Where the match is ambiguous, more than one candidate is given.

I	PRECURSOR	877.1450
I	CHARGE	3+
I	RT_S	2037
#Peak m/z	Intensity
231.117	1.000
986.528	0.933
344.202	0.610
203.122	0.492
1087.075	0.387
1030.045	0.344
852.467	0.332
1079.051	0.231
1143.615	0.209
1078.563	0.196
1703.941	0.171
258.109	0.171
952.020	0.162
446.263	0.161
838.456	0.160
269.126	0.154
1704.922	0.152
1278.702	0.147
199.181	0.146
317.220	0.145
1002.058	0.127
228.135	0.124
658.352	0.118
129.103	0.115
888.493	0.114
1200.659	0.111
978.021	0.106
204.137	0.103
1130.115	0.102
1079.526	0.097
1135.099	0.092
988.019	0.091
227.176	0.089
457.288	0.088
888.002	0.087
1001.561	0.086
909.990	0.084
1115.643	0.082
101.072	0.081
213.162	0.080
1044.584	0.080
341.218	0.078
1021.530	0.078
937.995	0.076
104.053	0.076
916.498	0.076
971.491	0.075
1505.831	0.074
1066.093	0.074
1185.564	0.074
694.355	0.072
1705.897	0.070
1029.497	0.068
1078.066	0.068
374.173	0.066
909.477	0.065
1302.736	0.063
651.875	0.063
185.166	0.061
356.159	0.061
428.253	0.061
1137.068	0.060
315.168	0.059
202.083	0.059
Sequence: MVILNSPGNPTGAVYAKEELVELGK - fairly high
Mods: none
Elemental formula: C117H193N29O37S
Calculated monoisotopic mass: 2628.3833 Da
Error: +11.4 ppm
Share of listed intensity explained: 74%
Bond coverage: 16 of 24
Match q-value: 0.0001
From protein: Aminotransferase (SAMN02745219_00479, A0A1M6BQT0)
Protein positions: 166-190
Identified fragments:
m/z 204.14: y2+
m/z 317.22: y3+
m/z 446.26: y4+
m/z 916.50: y8+
m/z 1044.58: y9+
m/z 1115.64: y10+
m/z 1278.70: y11+
m/z 1505.83: y14+
m/z 1703.94: y16+
m/z 852.47: y16++
m/z 909.48: y17++
m/z 938.00: y18++
m/z 986.53: y19++
m/z 1030.05: y20++
m/z 1087.08: y21++
m/z 1143.62: y22++
m/z 231.12: b2+
m/z 344.20: b3+
m/z 457.29: b4+
m/z 658.35: b6+
m/z 129.10: y1-H2O+
m/z 428.25: y4-H2O+
m/z 978.02: y19-NH3++
m/z 1021.53: y20-NH3++
m/z 1078.07: y21-H2O++
m/z 1078.56: y21-NH3++
m/z 1135.10: y22-NH3++
m/z 203.12: a2+
m/z 185.17: VI-CO internal
m/z 199.18: IL-CO internal
m/z 202.08: NS internal
m/z 213.16: VI internal
m/z 227.18: IL internal
m/z 228.14: LN internal
m/z 269.13: PGN internal
m/z 315.17: LNS internal
m/z 341.22: ILN internal
m/z 356.16: NSPG internal
m/z 104.05: immonium M

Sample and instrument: Sample source (organism): Desulfofundulus sp. TPOSR. Experimental condition: strain: TPOSR (DSM 110707); genome: GCF_011393055.1; material: cells; treatment: lactate (20 mM) as electron donor; time: mid-exponential phase. Cleavage enzyme: trypsin. For these measurements the instrument was Orbitrap Exploris 480 and fragmentation was done by HCD.